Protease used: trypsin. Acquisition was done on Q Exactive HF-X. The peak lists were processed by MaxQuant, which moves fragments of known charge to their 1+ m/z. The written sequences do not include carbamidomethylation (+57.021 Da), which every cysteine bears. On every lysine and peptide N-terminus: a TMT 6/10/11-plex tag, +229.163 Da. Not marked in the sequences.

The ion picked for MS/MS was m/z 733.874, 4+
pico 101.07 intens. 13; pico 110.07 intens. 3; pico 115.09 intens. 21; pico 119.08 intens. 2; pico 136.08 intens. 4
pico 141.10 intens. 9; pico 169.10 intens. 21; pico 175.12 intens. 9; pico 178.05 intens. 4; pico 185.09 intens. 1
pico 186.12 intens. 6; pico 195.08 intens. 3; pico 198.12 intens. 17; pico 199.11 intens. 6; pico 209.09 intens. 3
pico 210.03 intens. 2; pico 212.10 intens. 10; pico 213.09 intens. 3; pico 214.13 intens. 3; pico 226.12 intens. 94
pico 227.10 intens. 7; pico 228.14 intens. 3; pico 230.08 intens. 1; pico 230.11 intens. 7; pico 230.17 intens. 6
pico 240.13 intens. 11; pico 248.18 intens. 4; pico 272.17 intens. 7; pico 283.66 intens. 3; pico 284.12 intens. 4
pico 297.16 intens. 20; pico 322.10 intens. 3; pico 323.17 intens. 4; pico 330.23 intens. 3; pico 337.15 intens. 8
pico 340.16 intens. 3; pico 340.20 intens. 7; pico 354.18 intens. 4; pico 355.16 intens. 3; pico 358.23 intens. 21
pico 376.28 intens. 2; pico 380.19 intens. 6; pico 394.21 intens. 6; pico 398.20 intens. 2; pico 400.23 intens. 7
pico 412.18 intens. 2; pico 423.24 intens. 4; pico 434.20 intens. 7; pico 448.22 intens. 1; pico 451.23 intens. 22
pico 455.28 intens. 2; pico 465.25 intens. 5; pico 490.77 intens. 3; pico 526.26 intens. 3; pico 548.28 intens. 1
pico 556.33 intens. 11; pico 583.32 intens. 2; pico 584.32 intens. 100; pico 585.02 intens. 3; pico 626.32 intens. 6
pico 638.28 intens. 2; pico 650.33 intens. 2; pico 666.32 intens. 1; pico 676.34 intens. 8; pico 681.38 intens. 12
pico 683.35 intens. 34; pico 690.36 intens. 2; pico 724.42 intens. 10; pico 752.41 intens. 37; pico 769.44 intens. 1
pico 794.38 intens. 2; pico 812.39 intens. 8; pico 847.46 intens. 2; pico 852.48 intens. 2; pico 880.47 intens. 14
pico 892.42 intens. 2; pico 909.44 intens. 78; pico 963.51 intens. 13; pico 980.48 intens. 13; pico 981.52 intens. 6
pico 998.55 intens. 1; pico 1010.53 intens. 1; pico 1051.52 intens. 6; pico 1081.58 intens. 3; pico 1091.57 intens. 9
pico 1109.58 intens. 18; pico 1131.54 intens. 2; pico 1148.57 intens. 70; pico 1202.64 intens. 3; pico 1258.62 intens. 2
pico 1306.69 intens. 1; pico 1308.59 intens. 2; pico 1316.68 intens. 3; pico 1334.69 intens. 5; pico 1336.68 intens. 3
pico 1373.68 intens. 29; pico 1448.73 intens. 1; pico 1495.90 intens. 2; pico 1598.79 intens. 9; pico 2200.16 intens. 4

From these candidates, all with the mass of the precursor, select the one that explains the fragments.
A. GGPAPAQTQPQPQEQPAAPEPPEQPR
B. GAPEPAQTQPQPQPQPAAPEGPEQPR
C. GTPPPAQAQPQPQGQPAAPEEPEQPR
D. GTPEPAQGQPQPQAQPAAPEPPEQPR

GAPEPAQTQPQPQPQPAAPEGPEQPR, choice B. For the b and y ions, the match counts are 6 for A, 22 for B, 4 for C and 6 for D.

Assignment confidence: very strong
Ions assigned: y1 at 175.12, y2 at 272.17, y3 at 400.23, y5 at 626.32, y6 at 683.35, y7 at 812.39, y8 at 909.44, y9 at 980.48, y10 at 1051.52, y10++ at 526.26, y11 at 1148.57, y13 at 1373.68, y15 at 1598.79, b2 at 358.23, b3 at 455.28, b4 at 584.32, b5 at 681.38, b6 at 752.41, b7 at 880.47, b8 at 981.52, b9 at 1109.58, b11 at 1334.69, y6-NH3 at 666.32, y7-H2O at 794.38, y8-NH3 at 892.42, y11-NH3 at 1131.54, y12-H2O at 1258.62, b8-H2O at 963.51, b9-H2O at 1091.57, b11-H2O at 1316.68, a2 at 330.23, a4 at 556.33, a6 at 724.42, a7 at 852.48, a9 at 1081.58, a11 at 1306.69, int(AP-CO) at 141.10, int(AP) at 169.10, int(QP-CO) at 198.12, int(PE-CO) at 199.11, int(PE-H2O) at 209.09, int(QT-H2O) at 212.10, int(QP) at 226.12, int(PE) at 227.10, int(QT) at 230.11, int(PAA) at 240.13, int(PEG) at 284.12, int(PAQ) at 297.16, int(PQP) at 323.17, int(PEQ-H2O) at 337.15, int(QPQ) at 354.18, int(PEQ) at 355.16, int(PQPA) at 394.21, int(PAQT) at 398.20, int(GPEQ) at 412.18, int(QPQP) at 451.23, int(PQPAA) at 465.25, int(PQPQP) at 548.28, int(PEGPEQ) at 638.28, int(PQPQPQ) at 676.34, imm Q at 101.07, cleaved tag at 230.17